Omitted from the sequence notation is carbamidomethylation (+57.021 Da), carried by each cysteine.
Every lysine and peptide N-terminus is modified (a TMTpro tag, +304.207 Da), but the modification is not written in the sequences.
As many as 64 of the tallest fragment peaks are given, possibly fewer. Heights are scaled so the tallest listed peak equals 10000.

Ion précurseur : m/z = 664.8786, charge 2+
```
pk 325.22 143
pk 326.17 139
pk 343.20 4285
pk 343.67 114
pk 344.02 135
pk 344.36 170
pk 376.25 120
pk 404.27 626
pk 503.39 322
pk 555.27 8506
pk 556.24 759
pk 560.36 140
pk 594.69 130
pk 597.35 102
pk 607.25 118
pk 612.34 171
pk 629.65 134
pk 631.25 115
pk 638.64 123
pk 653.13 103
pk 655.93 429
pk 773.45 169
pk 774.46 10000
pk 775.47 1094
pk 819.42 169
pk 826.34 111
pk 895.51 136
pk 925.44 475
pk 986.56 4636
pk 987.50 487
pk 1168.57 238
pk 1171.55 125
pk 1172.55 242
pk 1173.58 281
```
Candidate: VVGVDPDPAR
P(correct): 99%
Theoretical neutral mass: 1327.7421 Da
Share of listed intensity explained: 90%
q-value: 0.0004
From protein: Myo-inositol 2-dehydrogenase (KY5_0161c, A0A291Q0G0)
Position in protein: 197-206
Protein's organism: Streptomyces formicae
Precursor neutral mass: 1327.743 Da
Ions assigned:
343.20: y3
404.27: b1
503.39: b2
555.27: y5
556.24: y5 iso1
655.93: precursor-H2O^2+
774.46: b5
775.47: b5 iso1
925.44: y9
986.56: b7
987.50: b7 iso1

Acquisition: Species of origin: Streptomyces formicae. The digestion used trypsin. Acquisition: CID on Orbitrap Eclipse. The fragment scans are low resolution (about ±0.5 m/z).